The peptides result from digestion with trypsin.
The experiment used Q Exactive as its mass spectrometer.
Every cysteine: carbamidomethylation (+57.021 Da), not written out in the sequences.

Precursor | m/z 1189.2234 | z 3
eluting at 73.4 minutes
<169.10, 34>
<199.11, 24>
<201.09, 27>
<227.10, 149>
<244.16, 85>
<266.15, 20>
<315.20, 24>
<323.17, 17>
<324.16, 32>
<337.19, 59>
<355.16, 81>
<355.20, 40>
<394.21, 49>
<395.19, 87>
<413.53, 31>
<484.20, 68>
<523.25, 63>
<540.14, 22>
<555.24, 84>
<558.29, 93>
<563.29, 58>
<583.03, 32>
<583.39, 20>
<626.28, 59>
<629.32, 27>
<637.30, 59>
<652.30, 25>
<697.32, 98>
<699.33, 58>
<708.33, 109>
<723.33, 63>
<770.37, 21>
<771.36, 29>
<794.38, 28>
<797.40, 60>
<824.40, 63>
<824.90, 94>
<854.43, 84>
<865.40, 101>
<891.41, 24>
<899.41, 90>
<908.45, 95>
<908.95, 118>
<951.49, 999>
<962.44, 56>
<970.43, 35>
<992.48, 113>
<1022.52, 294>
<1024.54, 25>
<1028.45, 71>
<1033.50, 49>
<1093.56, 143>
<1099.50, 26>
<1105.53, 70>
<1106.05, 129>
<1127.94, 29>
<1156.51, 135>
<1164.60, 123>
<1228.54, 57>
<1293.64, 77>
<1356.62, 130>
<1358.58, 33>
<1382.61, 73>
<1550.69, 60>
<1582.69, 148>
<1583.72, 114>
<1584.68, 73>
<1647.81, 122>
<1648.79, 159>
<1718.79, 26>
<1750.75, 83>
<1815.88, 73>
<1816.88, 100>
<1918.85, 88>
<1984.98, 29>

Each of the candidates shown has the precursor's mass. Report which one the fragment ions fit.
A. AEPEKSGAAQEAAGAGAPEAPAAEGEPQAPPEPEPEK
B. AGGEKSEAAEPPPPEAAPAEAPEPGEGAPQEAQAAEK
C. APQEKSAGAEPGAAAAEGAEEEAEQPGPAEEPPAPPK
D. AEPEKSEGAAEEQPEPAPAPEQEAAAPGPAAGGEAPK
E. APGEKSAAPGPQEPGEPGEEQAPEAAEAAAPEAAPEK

D, that is, AEPEKSEGAAEEQPEPAPAPEQEAAAPGPAAGGEAPK. Match counts for b and y ions: 4 for A, 0 for B, 2 for C, 27 for D and 2 for E.

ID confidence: 0.99
Peak identities:
mz,ion
951.49,y11
1022.52,y12
227.10,internal EP
1582.69,b15
1093.56,y13
1356.62,b13
1164.60,y14
1647.81,y18
908.95,y20^2 M+1
992.48,y22^2
1816.88,y20 M+1
908.45,y20^2
824.90,y18^2 M+1
558.29,y6
899.41,b9
1918.85,b19
395.19,internal PEPA
244.16,y2
555.24,internal PEQEA
854.43,y10
1750.75,b17
355.16,internal EQP
1293.64,y15
1815.88,y20
1105.53,y24^2
484.20,internal EEQP
824.40,y18^2
797.40,y9
626.28,internal PEQEAA
337.19,internal PAPA
1228.54,b12
394.21,internal PGPAA
970.43,b10
169.10,internal PA
324.16,internal PEP
771.36,b7
201.09,b2
629.32,y7
1099.50,b11
315.20,y3
199.11,internal EP-28
266.15,internal PAP
323.17,internal APGP